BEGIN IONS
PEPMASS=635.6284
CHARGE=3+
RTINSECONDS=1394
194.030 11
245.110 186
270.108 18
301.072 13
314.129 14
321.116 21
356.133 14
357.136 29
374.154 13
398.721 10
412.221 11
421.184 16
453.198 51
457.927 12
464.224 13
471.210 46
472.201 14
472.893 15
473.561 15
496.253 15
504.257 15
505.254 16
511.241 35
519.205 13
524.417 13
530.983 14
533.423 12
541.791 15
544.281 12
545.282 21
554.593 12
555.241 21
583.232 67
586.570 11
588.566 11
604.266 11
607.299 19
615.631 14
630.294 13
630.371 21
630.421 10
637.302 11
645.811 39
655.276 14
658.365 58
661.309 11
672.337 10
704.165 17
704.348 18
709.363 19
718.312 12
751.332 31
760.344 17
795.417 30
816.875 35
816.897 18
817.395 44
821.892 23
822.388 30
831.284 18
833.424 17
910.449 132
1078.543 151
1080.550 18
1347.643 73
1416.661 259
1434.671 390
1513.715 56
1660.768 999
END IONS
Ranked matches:
1) RGPYALHDPAPDGSPEPE (prob. 0.99)
PTMs: none; Molecular formula: C83H121N23O29; Calculated monoisotopic mass: 1903.8701 Da; Precursor error: -3.5 ppm; Explained intensity: 79%; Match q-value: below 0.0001; Organism: Caulobacter vibrioides; Observed mass: 1903.863 Da
Peak annotations: 1660.77 b16 | 1434.67 b14 | 1416.66 b14-H2O | 245.11 y2 | 1078.54 b10 | 910.45 b8 | 1347.64 b13 | 583.23 int PDGSPE | 658.37 b6 | 1513.72 b15-H2O | 453.20 y4-H2O | 471.21 y4 | 645.81 b12^2 | 795.42 b7 | 822.39 b16-H2O^2 13C | 357.14 int PDGS | 821.89 b16-H2O^2 | 545.28 b5 | 630.37 a6 | 270.11 int PDG | 421.18 int HDPA | 504.26 b9^2 | 374.15 y3 | 637.30 b12-NH3^2

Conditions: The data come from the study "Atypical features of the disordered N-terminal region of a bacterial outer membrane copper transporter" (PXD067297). The origin of the sample is Caulobacter vibrioides NA1000. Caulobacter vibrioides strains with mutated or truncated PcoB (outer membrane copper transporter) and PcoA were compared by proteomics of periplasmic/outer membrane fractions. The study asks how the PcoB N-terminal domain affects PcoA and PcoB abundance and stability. Recorded for this sample: strain: NA1000; medium: PYE. The proteins had been digested by trypsin. Instrument of acquisition: timsTOF Pro.